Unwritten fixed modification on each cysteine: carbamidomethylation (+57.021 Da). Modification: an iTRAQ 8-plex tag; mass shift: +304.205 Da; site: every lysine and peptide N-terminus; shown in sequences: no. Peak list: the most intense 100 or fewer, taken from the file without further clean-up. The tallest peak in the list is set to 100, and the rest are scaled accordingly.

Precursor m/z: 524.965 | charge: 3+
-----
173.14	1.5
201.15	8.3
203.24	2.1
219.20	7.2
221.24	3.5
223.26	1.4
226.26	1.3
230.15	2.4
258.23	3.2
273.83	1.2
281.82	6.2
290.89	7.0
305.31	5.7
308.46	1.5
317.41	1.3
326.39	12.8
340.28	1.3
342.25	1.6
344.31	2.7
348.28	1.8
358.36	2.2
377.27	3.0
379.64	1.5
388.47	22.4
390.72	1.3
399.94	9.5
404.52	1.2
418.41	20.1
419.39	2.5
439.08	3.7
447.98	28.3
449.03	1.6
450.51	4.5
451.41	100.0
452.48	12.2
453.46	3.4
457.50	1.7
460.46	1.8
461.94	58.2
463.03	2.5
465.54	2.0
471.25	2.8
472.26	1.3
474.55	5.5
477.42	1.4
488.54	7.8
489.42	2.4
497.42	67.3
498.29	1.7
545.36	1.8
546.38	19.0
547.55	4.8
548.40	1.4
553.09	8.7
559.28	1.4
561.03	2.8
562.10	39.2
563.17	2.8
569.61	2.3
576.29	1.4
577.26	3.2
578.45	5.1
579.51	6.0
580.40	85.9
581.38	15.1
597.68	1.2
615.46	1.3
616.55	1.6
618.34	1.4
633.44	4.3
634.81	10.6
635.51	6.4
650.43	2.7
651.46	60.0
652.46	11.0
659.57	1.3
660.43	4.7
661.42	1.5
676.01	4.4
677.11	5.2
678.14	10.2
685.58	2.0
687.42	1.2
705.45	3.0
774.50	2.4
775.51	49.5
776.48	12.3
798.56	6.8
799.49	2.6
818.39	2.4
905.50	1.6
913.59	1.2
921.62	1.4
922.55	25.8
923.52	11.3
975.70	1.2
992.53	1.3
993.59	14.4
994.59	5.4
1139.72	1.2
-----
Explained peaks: 451.41 = y_1 +K, 580.40 = y_2 +E, 290.89 = y_2 2+, 651.46 = y_3 +A, 326.39 = y_3 2+, 798.56 = y_4 +F, 399.94 = y_4 2+, 578.45 = y_7 2+ +QND, 418.41 = b_1 +L, 546.38 = b_2 +Q, 660.43 = b_3 +N, 775.51 = b_4 +D, 388.47 = b_4 2+, 922.55 = b_5 +F, 461.94 = b_5 2+, 993.59 = b_6 +A, 497.42 = b_6 2+, 562.10 = b_7 2+ +E, 633.44 = y_3-H2O, 553.09 = b_7-H2O 2+, 419.39 = b_1 isotope, 452.48 = y_1 isotope, 547.55 = b_2 isotope, 581.38 = y_2 isotope, 652.46 = y_3 isotope, 661.42 = b_3 isotope, 776.48 = b_4 isotope, 799.49 = y_4 isotope, 923.52 = b_5 isotope, 994.59 = b_6 isotope
Peptide call: LQNDFAEK
Confidence: 99%
Elemental formula: C56[13C]14H113N17[15N]2O21 | Calculated monoisotopic mass: 1571.8769 Da | Intensity explained: 76% | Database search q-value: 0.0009

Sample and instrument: Sample from Rattus rattus. The digest was prepared with trypsin. Fragment spectra were generated by CID and measured on LTQ Orbitrap Velos. Fragments were measured at unit resolution, so match them within 0.5 m/z.